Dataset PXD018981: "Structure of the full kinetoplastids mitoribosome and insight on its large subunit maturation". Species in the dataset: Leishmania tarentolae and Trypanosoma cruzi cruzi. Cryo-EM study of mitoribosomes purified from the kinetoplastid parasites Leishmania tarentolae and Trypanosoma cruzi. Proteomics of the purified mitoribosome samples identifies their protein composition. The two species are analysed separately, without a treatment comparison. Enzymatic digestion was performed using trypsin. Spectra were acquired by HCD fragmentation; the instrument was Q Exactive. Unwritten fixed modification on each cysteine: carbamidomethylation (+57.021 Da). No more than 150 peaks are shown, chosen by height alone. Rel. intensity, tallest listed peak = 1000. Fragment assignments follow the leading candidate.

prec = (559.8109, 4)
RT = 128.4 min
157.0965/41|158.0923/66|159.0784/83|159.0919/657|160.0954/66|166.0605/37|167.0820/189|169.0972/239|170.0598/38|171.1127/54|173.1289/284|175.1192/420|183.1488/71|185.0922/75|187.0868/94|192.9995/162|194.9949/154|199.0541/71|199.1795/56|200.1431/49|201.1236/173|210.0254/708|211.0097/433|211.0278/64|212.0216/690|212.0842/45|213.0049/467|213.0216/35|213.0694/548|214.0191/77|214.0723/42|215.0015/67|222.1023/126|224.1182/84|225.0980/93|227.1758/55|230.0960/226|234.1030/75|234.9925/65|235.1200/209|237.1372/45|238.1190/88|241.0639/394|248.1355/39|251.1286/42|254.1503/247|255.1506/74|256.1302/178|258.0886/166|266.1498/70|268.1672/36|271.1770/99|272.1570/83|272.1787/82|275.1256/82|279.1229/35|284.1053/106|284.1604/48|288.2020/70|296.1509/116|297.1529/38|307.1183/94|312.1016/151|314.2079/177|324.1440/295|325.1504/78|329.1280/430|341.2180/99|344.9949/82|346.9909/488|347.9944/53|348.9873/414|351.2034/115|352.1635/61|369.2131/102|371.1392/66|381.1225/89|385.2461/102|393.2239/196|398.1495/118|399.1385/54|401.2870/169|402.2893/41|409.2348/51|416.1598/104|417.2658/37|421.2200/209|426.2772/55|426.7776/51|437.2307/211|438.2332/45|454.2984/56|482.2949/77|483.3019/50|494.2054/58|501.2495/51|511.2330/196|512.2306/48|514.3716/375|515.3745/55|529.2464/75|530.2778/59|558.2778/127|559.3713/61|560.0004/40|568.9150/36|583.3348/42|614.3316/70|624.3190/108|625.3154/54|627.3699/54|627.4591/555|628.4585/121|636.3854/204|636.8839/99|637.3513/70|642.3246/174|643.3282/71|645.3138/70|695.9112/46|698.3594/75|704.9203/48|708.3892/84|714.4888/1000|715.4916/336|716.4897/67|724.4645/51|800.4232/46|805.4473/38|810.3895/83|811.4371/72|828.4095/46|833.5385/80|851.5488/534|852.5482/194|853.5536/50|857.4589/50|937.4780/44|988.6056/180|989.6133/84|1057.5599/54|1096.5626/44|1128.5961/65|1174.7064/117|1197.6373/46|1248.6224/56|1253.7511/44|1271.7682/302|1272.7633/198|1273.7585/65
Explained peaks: 175.1192: y1 +R; 288.2020: y2 +L; 401.2870: y3 +L; 514.3716: y4 +L; 627.4591: y5 +L; 714.4888: y6 +S; 851.5488: y7 +H; 426.2772: y7++; 988.6056: y8 +H; 1174.7064: y10 +SV; 1271.7682: y11 +P; 636.3854: y11++; 258.0886: b2 +CP; 329.1280: b3 +A; 416.1598: b4 +S; 529.2464: b5 +I; 642.3246: b6 +L; 828.4095: b7 +W; 1248.6224: b11; 158.0923: y1-NH3; 271.1770: y2-NH3; 833.5385: y7-H2O; 1253.7511: y11-H2O; 695.9112: y12-H2O++; 398.1495: b4-H2O; 511.2330: b5-H2O; 624.3190: b6-H2O; 810.3895: b7-H2O; 230.0960: a2; 501.2495: a5; 614.3316: a6; 238.1190: internal PAS-H2O; 256.1302: internal PAS; 266.1498: internal PSV-H2O; 284.1604: internal PSV; 314.2079: internal SIL; 369.2131: internal PASI; 385.2461: internal ASIL; 421.2200: internal HPSV; 437.2307: internal LWH; 482.2949: internal PASIL; 558.2778: internal PSVHH; 645.3138: internal PSVHHS; 159.0919: Imm-W; 160.0954: Imm-W M+1; 402.2893: y3 M+1; 426.7776: y7++ M+1; 438.2332: internal LWH M+1; 483.3019: internal PASIL M+1; 515.3745: y4 M+1; 628.4585: y5 M+1; 636.8839: y11++ M+1; 643.3282: b6 M+1; 715.4916: y6 M+1; 716.4897: y6 M+2; 852.5482: y7 M+1; 853.5536: y7 M+2; 989.6133: y8 M+1; 1272.7633: y11 M+1; 1273.7585: y11 M+2
Candidates:
- CPASILWHPSVHHSLLLLR	99%
Explained intensity: 48% | Bond coverage: 16 of 18 | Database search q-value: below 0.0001 | Protein: Uncharacterized protein (LtaPh_3120300, A0A640KQ07) | Position in protein: 6-24 | Neutral mass: 2235.214 Da | Residues the ladder does not order: C1-P2, S10-V11